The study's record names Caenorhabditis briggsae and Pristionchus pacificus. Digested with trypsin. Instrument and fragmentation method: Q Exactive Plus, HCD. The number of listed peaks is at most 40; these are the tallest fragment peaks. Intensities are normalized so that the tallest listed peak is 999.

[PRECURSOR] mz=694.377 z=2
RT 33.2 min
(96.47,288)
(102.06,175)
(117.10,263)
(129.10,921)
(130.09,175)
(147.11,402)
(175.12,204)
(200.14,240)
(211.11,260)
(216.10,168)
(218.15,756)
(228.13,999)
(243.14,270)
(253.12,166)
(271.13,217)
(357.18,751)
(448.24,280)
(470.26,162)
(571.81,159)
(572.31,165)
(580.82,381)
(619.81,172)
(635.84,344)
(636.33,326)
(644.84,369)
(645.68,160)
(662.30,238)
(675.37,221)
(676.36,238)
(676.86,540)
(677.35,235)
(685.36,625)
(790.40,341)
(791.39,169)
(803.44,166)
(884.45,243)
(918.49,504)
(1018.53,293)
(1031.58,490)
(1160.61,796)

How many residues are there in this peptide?
12 residues long.

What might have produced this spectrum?
VQELKDQVTEAK
Estimated probability: 99%

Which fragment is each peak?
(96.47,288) unassigned
(102.06,175) immonium E
(117.10,263) unassigned
(129.10,921) y1-H2O
(130.09,175) y1-NH3
(147.11,402) y1
(175.12,204) unassigned
(200.14,240) a2
(211.11,260) b2-NH3
(216.10,168) unassigned
(218.15,756) y2
(228.13,999) b2
(243.14,270) int EL
(253.12,166) unassigned
(271.13,217) unassigned
(357.18,751) b3
(448.24,280) y4
(470.26,162) b4
(571.81,159) y10-H2O++
(572.31,165) y10-H2O++ iso1
(580.82,381) y10++
(619.81,172) unassigned
(635.84,344) y11-H2O++
(636.33,326) y11-NH3++
(644.84,369) y11++
(645.68,160) unassigned
(662.30,238) unassigned
(675.37,221) y6
(676.36,238) unassigned
(676.86,540) unassigned
(677.35,235) unassigned
(685.36,625) parent-H2O++
(790.40,341) y7
(791.39,169) unassigned
(803.44,166) unassigned
(884.45,243) unassigned
(918.49,504) y8
(1018.53,293) unassigned
(1031.58,490) y9
(1160.61,796) y10

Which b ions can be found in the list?
b2, b3 and b4.

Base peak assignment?
The annotation at m/z 228.13 is b2, which stands for the first 2 residues (VQ), charge 1+.